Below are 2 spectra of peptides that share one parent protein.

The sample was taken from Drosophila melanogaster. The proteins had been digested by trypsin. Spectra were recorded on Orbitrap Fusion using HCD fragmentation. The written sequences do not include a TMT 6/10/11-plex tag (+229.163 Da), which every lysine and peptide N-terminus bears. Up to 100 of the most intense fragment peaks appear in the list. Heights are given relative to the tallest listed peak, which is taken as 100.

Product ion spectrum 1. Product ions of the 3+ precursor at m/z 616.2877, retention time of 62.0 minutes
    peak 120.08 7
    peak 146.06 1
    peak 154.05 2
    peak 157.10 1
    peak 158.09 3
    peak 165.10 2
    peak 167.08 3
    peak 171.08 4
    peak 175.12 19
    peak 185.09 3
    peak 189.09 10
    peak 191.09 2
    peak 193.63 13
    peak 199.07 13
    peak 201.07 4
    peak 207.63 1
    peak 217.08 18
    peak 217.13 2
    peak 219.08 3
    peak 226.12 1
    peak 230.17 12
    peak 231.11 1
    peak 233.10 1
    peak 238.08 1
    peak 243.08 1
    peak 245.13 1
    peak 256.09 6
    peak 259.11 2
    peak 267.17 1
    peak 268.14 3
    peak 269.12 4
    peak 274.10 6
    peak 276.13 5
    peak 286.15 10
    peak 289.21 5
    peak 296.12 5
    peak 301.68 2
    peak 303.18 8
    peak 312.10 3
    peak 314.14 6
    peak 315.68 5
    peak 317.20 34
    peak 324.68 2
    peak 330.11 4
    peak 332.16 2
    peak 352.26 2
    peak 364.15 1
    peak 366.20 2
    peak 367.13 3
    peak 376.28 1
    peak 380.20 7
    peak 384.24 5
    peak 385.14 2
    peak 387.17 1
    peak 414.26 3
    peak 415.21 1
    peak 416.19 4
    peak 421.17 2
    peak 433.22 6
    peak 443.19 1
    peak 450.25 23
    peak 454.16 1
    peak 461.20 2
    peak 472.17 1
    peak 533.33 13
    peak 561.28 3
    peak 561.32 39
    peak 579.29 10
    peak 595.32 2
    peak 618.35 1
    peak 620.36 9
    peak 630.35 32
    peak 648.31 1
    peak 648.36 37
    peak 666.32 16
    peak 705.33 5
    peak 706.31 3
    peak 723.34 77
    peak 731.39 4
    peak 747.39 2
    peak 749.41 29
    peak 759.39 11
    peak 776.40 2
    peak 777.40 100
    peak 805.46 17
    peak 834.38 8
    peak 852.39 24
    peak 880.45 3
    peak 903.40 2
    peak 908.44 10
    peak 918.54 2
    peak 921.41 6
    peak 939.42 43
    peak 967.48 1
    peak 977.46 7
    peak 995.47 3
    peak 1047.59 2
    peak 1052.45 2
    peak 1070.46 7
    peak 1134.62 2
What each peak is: {"175.12": "y1 +R", "303.18": "y2 +Q", "450.25": "y3 +F", "579.29": "y4 +E", "666.32": "y5 +S", "723.34": "y6 +G", "852.39": "y7 +E", "939.42": "y8 +S", "1070.46": "y9 +M", "317.20": "b1 +S", "414.26": "b2 +P", "561.32": "b3 +F", "648.36": "b4 +S", "777.40": "b5 +E", "908.44": "b6 +M", "995.47": "b7 +S", "158.09": "y1-NH3", "286.15": "y2-NH3", "433.22": "y3-NH3", "561.28": "y4-H2O", "648.31": "y5-H2O", "705.33": "y6-H2O", "706.31": "y6-NH3", "834.38": "y7-H2O", "921.41": "y8-H2O", "461.20": "y8-H2O^2", "1052.45": "y9-H2O", "630.35": "b4-H2O", "759.39": "b5-H2O", "977.46": "b7-H2O", "289.21": "a1", "533.33": "a3", "620.36": "a4", "749.41": "a5", "880.45": "a6", "967.48": "a7", "189.09": "int SE-CO", "191.09": "int MS-CO", "199.07": "int SE-H2O", "201.07": "int MS-H2O", "217.08": "int SE", "217.13": "int PF-CO", "219.08": "int MS", "245.13": "int PF", "256.09": "int SEG-H2O", "274.10": "int SEG", "276.13": "int FQ", "332.16": "int PFS", "364.15": "int FSE", "421.17": "int GSEF", "120.08": "immonium F", "230.17": "intact tag"}
Leading candidate: SPFSEMSEGSEFQR 0.99

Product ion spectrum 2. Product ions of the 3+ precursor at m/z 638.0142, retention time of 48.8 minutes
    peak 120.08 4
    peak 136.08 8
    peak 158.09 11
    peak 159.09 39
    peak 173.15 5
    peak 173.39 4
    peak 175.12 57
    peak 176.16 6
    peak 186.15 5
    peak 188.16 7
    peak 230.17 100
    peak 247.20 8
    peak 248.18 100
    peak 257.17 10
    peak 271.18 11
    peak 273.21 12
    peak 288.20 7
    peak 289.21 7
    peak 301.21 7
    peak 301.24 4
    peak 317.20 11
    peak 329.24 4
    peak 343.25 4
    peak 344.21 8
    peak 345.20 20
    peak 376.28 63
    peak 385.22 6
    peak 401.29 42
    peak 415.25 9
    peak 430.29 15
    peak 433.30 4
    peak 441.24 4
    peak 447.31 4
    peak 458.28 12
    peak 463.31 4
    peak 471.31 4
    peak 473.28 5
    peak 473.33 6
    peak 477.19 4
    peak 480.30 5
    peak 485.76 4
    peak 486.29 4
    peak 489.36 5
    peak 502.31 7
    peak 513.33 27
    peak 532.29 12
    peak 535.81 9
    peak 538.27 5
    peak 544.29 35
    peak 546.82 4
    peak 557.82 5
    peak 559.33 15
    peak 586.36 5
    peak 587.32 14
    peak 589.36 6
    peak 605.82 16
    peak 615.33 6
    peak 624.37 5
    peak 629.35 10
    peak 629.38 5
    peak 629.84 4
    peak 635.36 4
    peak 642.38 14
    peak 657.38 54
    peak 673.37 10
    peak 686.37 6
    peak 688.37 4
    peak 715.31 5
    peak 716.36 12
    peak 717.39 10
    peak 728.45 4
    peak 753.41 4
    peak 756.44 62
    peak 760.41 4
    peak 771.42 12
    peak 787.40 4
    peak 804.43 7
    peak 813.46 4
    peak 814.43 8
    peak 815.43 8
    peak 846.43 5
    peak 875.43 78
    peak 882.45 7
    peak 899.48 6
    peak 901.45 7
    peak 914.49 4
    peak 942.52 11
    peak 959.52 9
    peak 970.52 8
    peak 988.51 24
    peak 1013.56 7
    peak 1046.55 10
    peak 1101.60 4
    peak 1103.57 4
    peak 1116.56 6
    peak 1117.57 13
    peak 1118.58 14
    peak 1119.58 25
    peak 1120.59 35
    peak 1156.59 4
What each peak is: {"376.28": "y1 +K", "513.33": "y2 +H", "257.17": "y2^2", "642.38": "y3 +E", "771.42": "y4 +E", "899.48": "y5 +Q", "970.52": "y6 +A", "485.76": "y6^2", "1156.59": "y7 +W", "344.21": "b1 +N", "415.25": "b2 +A", "544.29": "b3 +E", "657.38": "b4 +L", "756.44": "b5 +V", "942.52": "b6 +W", "1013.56": "b7 +A", "624.37": "y3-H2O", "753.41": "y4-H2O", "882.45": "y5-NH3", "441.24": "y5-H2O^2", "629.38": "a4", "728.45": "a5", "159.09": "immonium W", "230.17": "intact tag"}
Leading candidate: NAELVWAQEEHK 0.99

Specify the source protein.
2-oxoglutarate dehydrogenase, mitochondrial (Ogdh1, A8JNU6).

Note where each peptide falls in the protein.
SPFSEMSEGSEFQR (862-875), NAELVWAQEEHK (942-953).

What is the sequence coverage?
The coverage comes to 26 of 1105 residues, or 2%.